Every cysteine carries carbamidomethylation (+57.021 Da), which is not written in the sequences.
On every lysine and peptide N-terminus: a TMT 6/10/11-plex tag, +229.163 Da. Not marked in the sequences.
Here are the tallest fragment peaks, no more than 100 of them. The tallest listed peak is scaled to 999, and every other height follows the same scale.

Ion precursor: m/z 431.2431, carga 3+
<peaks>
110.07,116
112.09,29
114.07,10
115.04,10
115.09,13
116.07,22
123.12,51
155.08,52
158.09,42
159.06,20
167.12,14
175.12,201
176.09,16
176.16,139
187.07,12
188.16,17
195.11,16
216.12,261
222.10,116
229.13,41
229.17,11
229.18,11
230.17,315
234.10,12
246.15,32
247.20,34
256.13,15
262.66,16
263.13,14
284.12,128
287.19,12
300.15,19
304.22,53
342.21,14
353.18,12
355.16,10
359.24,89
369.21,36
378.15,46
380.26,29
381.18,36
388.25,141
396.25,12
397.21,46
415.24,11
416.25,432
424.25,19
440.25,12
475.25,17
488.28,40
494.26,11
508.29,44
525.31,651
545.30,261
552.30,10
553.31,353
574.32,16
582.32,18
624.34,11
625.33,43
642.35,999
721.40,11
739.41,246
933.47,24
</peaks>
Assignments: 175.12 (y1 +R), 246.15 (y2 +A), 359.24 (y3 +I), 488.28 (y4 +E), 545.30 (y5 +G), 642.35 (y6 +P), 739.41 (y7 +P), 416.25 (b1 +W), 553.31 (b2 +H), 933.47 (b6), 158.09 (y1-NH3), 229.13 (y2-NH3), 342.21 (y3-NH3), 624.34 (y6-H2O), 625.33 (y6-NH3), 721.40 (y7-H2O), 388.25 (a1), 525.31 (a2), 155.08 (int. PG), 167.12 (int. PP-CO), 187.07 (int. GE), 195.11 (int. PP), 284.12 (int. PGE), 300.15 (int. GEI), 381.18 (int. PPGE), 397.21 (int. PGEI), 494.26 (int. PPGEI), 110.07 (H immonium), 112.09 (R-NH3 immonium), 230.17 (intact tag)
Best match: WHPPGEIAR, 0.99
Modifications: only the fixed ones | Explained intensity: 79% | Bonds covered: 8 of 8 | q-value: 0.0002 | Species: Nematostella vectensis

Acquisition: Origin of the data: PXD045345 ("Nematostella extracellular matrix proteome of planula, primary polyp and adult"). Material from Nematostella vectensis was analysed. Sample conditions: material: decellularized mesoglea (extracellular matrix). Cleaved with trypsin. Acquisition was done on Q Exactive.